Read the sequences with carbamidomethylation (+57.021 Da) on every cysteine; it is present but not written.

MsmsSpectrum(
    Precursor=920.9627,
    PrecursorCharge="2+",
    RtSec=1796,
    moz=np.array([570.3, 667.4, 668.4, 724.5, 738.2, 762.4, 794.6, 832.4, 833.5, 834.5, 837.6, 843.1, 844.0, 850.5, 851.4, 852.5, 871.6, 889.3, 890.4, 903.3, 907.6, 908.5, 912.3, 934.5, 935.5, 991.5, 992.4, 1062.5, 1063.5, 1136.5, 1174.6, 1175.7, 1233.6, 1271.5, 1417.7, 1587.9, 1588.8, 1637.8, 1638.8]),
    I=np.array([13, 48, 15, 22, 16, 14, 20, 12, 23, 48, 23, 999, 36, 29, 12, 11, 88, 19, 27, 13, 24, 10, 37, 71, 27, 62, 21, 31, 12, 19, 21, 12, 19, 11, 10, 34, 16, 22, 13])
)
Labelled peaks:
- y7, 667.4
- y8 +G, 724.5
- y9 +P(+15.99), 837.6
- y10 +P, 934.5
- y11 +G, 991.5
- y12 +A, 1062.5
- y18, 1587.9
- y19++ +P, 843.1
- y20++ +G, 871.6
- b10, 850.5
- b11 +G, 907.6
- b14 +PP(+15.99)G, 1174.6
- b19, 1637.8
- b10-NH3, 833.5
- b11-NH3, 890.4
- precursor-H2O++, 912.3
- y7 13C, 668.4
- b10 13C, 851.4
- b11 13C, 908.5
- y10 13C, 935.5
- y11 13C, 992.4
- y12 13C, 1063.5
- b14 13C, 1175.7
- y18 13C, 1588.8
- b19 13C, 1638.8
Candidates:
  VGPP(+15.99)GPSGNAGPP(+15.99)GPP(+15.99)GPVGK 70%
Observed mass: 1839.911 Da

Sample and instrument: The analysed material came from Rattus norvegicus. Decellularized ECM pellets solubilized in sodium deoxycholate, reduced, alkylated, trypsin digested, C18 desalted; EASY-nLC Reprosil C18-AQ 80 min gradient, LTQ-Orbitrap Velos positive DDA, CID top 21, label-free LFQ. Sample details: strain: Sprague-Dawley; extract: decellularized extracellular matrix; sex: female. Proteolytic enzyme: trypsin. Instrument: LTQ Orbitrap Velos, CID. Fragment masses are of low resolution, good to about 0.5 m/z.